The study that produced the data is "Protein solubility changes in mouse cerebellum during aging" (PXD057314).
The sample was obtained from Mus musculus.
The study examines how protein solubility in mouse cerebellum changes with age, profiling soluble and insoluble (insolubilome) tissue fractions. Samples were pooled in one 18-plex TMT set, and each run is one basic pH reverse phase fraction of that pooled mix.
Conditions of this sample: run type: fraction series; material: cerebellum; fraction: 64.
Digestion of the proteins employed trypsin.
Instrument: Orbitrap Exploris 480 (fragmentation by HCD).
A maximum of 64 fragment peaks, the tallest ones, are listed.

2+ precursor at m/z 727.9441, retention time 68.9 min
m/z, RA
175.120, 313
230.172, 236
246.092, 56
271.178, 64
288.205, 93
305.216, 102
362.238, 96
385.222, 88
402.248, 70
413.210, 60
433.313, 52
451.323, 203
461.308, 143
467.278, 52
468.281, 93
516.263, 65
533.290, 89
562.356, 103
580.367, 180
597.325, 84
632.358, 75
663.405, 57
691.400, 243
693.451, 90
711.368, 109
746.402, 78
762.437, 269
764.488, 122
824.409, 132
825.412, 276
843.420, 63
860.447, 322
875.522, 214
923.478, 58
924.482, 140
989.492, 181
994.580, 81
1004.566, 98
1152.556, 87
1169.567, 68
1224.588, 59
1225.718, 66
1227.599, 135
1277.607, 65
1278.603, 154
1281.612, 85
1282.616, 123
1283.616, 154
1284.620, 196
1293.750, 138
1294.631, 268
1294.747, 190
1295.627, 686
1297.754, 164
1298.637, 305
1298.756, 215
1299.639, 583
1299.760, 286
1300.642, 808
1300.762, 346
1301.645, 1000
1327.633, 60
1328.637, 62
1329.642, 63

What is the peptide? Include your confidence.
1. (tmtpro)-GVTEAIEK(tmtpro), near certain

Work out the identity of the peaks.
* 305.216 = tag ion
* 362.238 = b(1)
* 433.313 = a(2)
* 451.323 = y(1)
* 461.308 = b(2)
* 562.356 = b(3)
* 580.367 = y(2)
* 663.405 = a(4)
* 691.400 = b(4)
* 693.451 = y(3)
* 762.437 = b(5)
* 764.488 = y(4)
* 875.522 = b(6)
* 994.580 = y(6)
* 1004.566 = b(7)
Probable second peptide in the scan: (tmtpro)-YENNVMNIR (2+), giving y(1) 175.120, y(2) 288.205, y(3) 402.248, y(4) 533.290, b(2) 597.325, y(5) 632.358, b(3) 711.368, y(6) 746.402, b(4) 825.412, y(7) 860.447, b(5) 924.482, y(8) 989.492, b(7) 1169.567